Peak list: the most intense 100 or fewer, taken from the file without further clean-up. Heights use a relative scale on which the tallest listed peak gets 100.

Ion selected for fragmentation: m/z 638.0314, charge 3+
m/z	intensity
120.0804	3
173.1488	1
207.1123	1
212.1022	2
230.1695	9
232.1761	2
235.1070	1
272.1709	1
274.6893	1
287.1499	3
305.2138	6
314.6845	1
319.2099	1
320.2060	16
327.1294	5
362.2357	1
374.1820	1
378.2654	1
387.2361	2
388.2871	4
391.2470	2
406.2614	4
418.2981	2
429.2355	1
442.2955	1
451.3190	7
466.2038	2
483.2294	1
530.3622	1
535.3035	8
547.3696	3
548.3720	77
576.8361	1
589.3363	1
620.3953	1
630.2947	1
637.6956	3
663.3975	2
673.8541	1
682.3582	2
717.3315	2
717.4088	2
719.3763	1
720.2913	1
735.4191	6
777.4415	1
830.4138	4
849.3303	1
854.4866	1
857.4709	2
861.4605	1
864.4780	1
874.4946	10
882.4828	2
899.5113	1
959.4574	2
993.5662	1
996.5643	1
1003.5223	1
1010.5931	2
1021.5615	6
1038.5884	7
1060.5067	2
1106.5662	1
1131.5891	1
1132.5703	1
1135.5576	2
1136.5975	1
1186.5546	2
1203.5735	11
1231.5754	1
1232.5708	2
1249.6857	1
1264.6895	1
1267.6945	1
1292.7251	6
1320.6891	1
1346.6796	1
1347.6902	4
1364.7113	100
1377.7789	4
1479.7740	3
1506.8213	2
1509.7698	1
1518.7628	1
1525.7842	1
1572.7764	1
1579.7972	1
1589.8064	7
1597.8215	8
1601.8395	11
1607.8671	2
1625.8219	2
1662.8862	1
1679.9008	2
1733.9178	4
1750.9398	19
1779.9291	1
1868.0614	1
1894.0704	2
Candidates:
- [TMTpro]-TEISFRPNDPK[TMTpro], 99%
Elemental formula: C73[13C]14H140N18[15N]4O25; Calculated mass: 1911.0711 Da; Protein's organism: Mus musculus; Observed mass: 1911.072 Da; Stretches of unproven order: none
Matched peaks:
120.0804  imm(F)
207.1123  internal SF-CO
212.1022  internal PN
235.1070  internal SF
274.6893  y2++
305.2138  tag ion
327.1294  internal PND
378.2654  a1
406.2614  b1
429.2355  y5-NH3++
451.3190  y1
483.2294  internal RPND
530.3622  y2-H2O
535.3035  b2
548.3720  y2
589.3363  y7++
620.3953  a3
663.3975  y3
673.8541  b9-H2O++
717.4088  b4-H2O
735.4191  b4
777.4415  y4
857.4709  y5-NH3
864.4780  b5-H2O
874.4946  y5
882.4828  b5
1010.5931  a6
1021.5615  b6-NH3
1038.5884  b6
1249.6857  b8
1264.6895  y8
1347.6902  b9-NH3
1364.7113  b9
1377.7789  y9
1506.8213  y10

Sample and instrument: Taxon: Mus musculus. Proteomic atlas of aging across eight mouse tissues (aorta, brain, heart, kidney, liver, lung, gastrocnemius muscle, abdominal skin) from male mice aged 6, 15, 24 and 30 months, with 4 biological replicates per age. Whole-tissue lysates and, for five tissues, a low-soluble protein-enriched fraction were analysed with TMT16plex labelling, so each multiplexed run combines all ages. The sample: strain: C57BL/6J; genotype: wild type; mixed in run: ages 6, 15, 24 and 30 months. The proteins underwent trypsin digestion. Data acquired on Orbitrap Fusion Lumos.